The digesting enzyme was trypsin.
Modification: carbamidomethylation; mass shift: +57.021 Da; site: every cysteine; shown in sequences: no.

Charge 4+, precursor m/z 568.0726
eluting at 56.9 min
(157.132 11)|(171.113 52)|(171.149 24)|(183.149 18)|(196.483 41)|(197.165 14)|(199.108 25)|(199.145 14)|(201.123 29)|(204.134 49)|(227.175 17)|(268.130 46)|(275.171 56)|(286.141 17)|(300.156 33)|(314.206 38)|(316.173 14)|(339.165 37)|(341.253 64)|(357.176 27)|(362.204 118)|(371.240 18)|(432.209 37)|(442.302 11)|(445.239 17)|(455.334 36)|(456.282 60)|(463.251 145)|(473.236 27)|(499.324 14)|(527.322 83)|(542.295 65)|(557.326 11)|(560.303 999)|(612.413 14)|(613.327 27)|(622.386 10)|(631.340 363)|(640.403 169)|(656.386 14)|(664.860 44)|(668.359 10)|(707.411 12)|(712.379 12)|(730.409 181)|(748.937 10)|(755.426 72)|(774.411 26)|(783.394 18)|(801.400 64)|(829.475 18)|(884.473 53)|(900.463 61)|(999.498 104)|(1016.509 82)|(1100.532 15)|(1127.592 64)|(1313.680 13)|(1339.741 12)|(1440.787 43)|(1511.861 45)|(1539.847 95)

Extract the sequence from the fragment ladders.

A neutral mass of 2268.261 Da follows from the precursor at m/z 568.0726 with charge 4+.

The y ladder begins at 19.018 (water plus a proton) and is read from the C-terminus:
y2 204.134: +185.116 = possibly G + K
y3 275.171: +71.037 = A
y4 362.204: +87.033 = S
y5 463.251: +101.047 = T
y6 560.303: +97.052 = P
y7 631.340: +71.037 = A
y8 730.409: +99.069 = V
y9 829.475: +99.066 = V
Mass difference, last y ion to MH+: 1439.79 = a stretch of undetermined residues

From the N-terminus, the b series, with one proton (1.007) as its origin:
b? 341.253: +340.246 = a stretch of undetermined residues
b? 456.282: +115.029 = D
b? 527.322: +71.040 = A
b? 640.403: +113.081 = L/I
b? 755.426: +115.023 = D
b? 884.473: +129.047 = E
b? 999.498: +115.025 = D
b? 1127.592: +128.094 = K
b? 1440.787: +313.195 = a stretch of undetermined residues
b? 1539.847: +99.060 = V

So far the sequence reads [340.246 Da]DALDEDK[313.195 Da]VVAPTSA[185.116 Da], with masses in place of the unread parts. L is written for L/I.

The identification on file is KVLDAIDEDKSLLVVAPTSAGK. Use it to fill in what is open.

340.246: KVL, 340.247 by calculation
313.195: SLL, 313.200 by calculation
185.116: GK, 185.116 by calculation
Total: 2268.258 Da calculated, 2268.261 Da from the precursor.

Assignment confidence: secure
Identified fragments:
171.113 int(VA)
171.149 int(VV-CO)
199.108 int(PT)
199.145 int(VV)
201.123 int(SL)
204.134 y2
227.175 int(LL)
268.130 int(PTS-H2O)
275.171 y3
286.141 int(PTS)
300.156 int(LDA)
314.206 int(SLL)
316.173 y7^2+
341.253 b3
357.176 int(APTS)
362.204 y4
442.302 int(KSLL)
445.239 y5-H2O
456.282 b4
463.251 y5
499.324 a5
527.322 b5
542.295 y6-H2O
560.303 y6
613.327 y7-H2O
622.386 b6-H2O
631.340 y7
640.403 b6
712.379 b13-NH3^2+
730.409 y8
755.426 b7
829.475 y9
884.473 b8
999.498 b9
1127.592 b10
1440.787 b13
1511.861 a14
1539.847 b14